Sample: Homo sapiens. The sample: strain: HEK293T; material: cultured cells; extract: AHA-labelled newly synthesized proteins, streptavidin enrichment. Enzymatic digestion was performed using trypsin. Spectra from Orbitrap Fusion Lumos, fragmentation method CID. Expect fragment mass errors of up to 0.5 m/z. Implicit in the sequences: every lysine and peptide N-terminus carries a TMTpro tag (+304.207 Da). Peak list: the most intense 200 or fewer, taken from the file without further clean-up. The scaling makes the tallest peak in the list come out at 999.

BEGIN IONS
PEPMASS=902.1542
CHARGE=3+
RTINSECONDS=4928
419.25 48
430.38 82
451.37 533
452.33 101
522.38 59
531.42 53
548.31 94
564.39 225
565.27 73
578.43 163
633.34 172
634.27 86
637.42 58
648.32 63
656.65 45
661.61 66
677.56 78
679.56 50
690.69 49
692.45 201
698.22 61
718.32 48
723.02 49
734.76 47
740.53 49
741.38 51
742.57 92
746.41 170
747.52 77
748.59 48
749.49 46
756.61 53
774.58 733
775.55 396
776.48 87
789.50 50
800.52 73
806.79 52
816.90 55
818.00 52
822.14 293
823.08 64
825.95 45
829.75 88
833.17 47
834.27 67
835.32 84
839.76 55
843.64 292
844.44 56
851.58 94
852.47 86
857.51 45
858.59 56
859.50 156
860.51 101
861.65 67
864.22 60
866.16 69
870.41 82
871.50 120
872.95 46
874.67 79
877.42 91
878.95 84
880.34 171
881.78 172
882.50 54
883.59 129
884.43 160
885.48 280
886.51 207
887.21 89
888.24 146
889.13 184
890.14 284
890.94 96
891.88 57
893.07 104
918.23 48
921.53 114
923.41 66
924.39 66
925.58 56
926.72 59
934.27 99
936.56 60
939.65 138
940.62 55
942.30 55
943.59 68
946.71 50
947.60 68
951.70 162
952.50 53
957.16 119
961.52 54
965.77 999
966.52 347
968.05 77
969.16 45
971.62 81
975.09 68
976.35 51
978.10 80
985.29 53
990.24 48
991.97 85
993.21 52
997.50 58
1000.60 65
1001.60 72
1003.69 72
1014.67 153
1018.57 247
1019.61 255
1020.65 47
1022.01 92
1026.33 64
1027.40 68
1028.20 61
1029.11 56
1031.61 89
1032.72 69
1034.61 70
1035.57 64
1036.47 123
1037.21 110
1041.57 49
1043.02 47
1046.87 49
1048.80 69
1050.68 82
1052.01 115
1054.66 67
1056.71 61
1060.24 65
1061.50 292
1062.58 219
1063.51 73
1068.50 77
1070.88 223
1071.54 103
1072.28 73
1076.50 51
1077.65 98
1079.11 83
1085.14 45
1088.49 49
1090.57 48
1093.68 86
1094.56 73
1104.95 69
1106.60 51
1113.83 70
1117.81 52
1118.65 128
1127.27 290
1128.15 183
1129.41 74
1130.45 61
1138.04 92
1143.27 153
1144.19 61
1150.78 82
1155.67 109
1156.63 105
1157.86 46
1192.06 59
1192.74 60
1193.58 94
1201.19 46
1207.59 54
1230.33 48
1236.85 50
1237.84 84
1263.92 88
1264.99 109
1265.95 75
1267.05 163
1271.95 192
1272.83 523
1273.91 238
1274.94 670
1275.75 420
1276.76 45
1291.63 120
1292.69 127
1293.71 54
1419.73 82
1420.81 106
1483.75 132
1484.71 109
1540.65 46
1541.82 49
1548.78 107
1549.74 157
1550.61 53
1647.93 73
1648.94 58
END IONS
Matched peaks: 451.37 = y1 +K | 564.39 = y2 +L | 677.56 = y3 +I | 774.58 = y4 +P | 1018.57 = y6 +DE | 1155.67 = y7 +H | 578.43 = y7^2+ | 822.14 = y11^2+ | 1093.68 = y16^2+ | 1143.27 = y17^2+ +V | 419.25 = b1 +N | 633.34 = b3 +VD | 746.41 = b4 +L | 859.50 = b5 +L | 1061.50 = b7 +SD | 1192.74 = b8 +M | 1291.63 = b9 +V | 1419.73 = b10 +Q | 1548.78 = b11 +E | 843.64 = b12^2+ +H | 965.77 = b14^2+ +DE | 1070.88 = b16^2+ +PI | 1127.27 = b17^2+ +L | 452.33 = y1 iso1 | 565.27 = y2 iso1 | 634.27 = b3 iso1 | 747.52 = b4 iso1 | 775.55 = y4 iso1 | 860.51 = b5 iso1 | 1062.58 = b7 iso1
Peptide: NVDLLSDMVQEHDEPILK isolated at M+1
P(correct): 0.30
Could also be: NVDLLSDMVQ[Deamidated]EHDEPILK - 0.25; N[Deamidated]VDLLSDMVQEHDEPILK - 0.20
Precursor neutral mass: 2703.441 Da (M+1 peak)